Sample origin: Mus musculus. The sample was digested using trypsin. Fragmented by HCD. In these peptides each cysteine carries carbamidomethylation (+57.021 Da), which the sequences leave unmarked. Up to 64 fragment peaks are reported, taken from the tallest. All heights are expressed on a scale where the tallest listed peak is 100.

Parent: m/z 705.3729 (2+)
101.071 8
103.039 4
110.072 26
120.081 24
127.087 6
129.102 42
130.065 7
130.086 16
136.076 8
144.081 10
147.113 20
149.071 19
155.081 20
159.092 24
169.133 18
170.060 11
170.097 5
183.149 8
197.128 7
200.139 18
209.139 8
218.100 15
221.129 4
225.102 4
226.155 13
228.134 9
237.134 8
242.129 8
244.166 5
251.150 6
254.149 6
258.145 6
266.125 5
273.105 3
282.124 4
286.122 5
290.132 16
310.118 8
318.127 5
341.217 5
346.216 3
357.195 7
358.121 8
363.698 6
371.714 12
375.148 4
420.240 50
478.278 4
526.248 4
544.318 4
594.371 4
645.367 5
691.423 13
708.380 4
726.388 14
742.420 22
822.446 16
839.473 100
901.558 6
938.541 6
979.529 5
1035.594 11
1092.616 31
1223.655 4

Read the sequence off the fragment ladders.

Precursor m/z = 705.3729, charge = 2+, neutral mass = 1408.731 Da.

The y series is read from the C-terminus and starts from water plus a proton (19.018):
y(n) 544.318: +525.300 = a gap, not read here
y(n) 645.367: +101.049 = T
y(n) 742.420: +97.053 = P
y(n) 839.473: +97.053 = P
y(n) 938.541: +99.068 = V
y(n) 1035.594: +97.053 = P
y(n) 1092.616: +57.022 = G
y(n) 1223.655: +131.039 = M
Gap from the last y ion to MH+: 186.08 = W

From the N-terminus, the b series, with one proton (1.007) as its origin:
b2 318.127: +317.120 = a gap, perhaps M + W
b3 375.148: +57.021 = G

What the steps support is WMGPVPPT{525.300}; they leave the rest open.

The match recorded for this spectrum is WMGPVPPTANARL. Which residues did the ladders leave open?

Gap 525.300 -> ANARL (525.302)
Peptide mass: 1408.729 Da (calculated).

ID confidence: firm, 99%
Fragment ions:
159.092 imm(W)
254.149 internal-GPV
286.122 internal-MGP
290.132 a2
318.127 b2
371.714 y7^2
375.148 b3
420.240 y8^2
544.318 y5
645.367 y6
742.420 y7
822.446 y8-NH3
839.473 y8
938.541 y9
1035.594 y10
1092.616 y11
1223.655 y12